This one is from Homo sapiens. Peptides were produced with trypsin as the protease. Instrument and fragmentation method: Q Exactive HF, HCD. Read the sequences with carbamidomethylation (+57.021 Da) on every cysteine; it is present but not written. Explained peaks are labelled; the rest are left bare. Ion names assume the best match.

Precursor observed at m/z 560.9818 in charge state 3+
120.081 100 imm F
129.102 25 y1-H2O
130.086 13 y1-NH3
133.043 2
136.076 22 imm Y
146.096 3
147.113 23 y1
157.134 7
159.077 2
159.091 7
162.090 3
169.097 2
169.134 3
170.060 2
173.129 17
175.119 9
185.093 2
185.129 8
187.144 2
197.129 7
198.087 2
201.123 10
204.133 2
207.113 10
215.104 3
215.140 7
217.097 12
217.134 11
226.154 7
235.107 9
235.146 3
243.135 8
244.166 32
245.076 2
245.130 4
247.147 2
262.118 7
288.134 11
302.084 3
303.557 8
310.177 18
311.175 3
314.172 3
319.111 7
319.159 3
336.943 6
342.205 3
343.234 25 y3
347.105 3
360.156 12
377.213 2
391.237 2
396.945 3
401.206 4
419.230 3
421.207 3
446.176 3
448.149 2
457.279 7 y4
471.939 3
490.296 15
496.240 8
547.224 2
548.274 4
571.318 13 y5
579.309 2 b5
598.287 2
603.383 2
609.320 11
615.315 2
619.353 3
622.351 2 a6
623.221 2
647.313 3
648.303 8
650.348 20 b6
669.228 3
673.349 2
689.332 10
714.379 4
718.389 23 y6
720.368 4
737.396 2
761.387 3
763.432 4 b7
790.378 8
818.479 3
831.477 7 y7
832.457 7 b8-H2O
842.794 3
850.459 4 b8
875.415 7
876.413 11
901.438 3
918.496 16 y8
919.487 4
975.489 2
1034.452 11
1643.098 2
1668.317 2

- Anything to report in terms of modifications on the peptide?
  Nope.

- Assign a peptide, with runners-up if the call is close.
  KSLYSAISLFNNPVK
ID confidence: very strong, 98%
Probable second peptide in the scan: KGTDVNVFNTILTTR [z=3] - 175.119 [y1] | 377.213 [y3] | 490.296 [y4] | 603.383 [y5] | 714.379 [b7] | 975.489 [b9]